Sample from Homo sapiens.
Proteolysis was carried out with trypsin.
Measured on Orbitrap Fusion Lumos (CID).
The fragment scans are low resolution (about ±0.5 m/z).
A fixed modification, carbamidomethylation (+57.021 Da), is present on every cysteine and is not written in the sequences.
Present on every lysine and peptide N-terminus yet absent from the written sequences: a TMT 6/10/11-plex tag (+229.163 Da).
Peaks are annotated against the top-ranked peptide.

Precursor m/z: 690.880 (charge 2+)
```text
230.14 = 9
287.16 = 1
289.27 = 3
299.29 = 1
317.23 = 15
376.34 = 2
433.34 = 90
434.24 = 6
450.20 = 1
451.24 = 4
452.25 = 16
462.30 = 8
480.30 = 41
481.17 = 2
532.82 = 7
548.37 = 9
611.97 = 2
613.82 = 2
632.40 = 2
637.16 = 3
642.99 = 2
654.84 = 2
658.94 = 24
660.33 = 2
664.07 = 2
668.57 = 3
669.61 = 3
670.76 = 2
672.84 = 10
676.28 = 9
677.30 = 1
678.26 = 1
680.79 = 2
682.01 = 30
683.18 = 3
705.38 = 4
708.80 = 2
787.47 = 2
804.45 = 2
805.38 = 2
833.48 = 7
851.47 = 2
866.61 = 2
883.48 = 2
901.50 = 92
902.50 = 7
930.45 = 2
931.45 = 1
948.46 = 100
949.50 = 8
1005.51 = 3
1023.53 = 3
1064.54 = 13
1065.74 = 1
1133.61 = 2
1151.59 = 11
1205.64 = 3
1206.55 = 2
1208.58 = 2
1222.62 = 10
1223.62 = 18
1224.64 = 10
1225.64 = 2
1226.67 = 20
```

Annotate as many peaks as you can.
y2 +GK = 433.34, y3 +D = 548.37, y4 +Q = 676.28, y5 +Q = 804.45, y6 +P = 901.50, y6²⁺ = 451.24, y7 +Y = 1064.54, y7²⁺ = 532.82, b1 +S = 317.23, b2 +Y = 480.30, b4 +PQ = 705.38, b5 +Q = 833.48, b6 +D = 948.46, b7 +G = 1005.51, b2-H2O = 462.30, b6-H2O = 930.45, a1 = 289.27, a2 = 452.25, p-H2O²⁺ = 682.01, y2 iso1 = 434.24, b2 iso1 = 481.17, y4 iso1 = 677.30, y5 iso1 = 805.38, y6 iso1 = 902.50, b6 iso1 = 949.50, y7 iso1 = 1065.74

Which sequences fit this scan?
SYPQQDGK (near certain)